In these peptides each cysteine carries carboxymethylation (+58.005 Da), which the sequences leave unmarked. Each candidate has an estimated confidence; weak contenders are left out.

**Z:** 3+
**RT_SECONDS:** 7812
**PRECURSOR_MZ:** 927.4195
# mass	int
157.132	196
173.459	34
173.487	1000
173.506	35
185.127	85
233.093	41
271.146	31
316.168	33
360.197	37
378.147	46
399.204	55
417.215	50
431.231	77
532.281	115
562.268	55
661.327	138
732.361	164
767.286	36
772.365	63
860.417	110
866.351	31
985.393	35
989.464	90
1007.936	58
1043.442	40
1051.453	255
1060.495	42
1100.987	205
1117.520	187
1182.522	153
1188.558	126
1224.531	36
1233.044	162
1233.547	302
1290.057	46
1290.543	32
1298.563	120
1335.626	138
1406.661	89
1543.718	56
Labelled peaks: 360.20 y3+; 431.23 y4+; 532.28 y5+; 661.33 y6+; 732.36 y7+; 860.42 y8+; 989.46 y9+; 1060.50 y10+; 1117.52 y11+; 1188.56 y12+; 1335.63 y13+; 1406.66 y14+; 1543.72 y15+; 772.37 y15++; 1007.94 y18++; 1051.45 y19++; 1100.99 y20++; 1182.52 y21++; 1233.04 y22++; 1298.56 y23++; 185.13 b2+; 316.17 b3+; 417.22 b4+; 1224.53 y22-NH3++; 1290.06 y23-NH3++; 399.20 b4-H2O+; 562.27 b5-H2O+; 157.13 a2+; 233.09 internal MT; 1233.55 y22++ isotope
What it could be:
  AIMTYVSCFYHAFAGAEQAETAANR 0.99
Calculated monoisotopic mass: 2779.2370 Da; Precursor mass error: -0.1 ppm; Bonds covered: 19 of 24; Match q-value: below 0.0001; Measured neutral mass: 2779.237 Da; Stretches of unproven order: A1-I2, C8-Y10, A23-R25

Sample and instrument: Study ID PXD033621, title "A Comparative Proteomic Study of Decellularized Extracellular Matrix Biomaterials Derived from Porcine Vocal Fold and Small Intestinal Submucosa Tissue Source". This one is from Sus scrofa. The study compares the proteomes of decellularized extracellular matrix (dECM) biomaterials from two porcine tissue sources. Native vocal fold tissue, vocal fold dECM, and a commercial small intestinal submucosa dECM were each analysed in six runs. Enzyme used for proteolysis: trypsin. Data acquired on Orbitrap Fusion.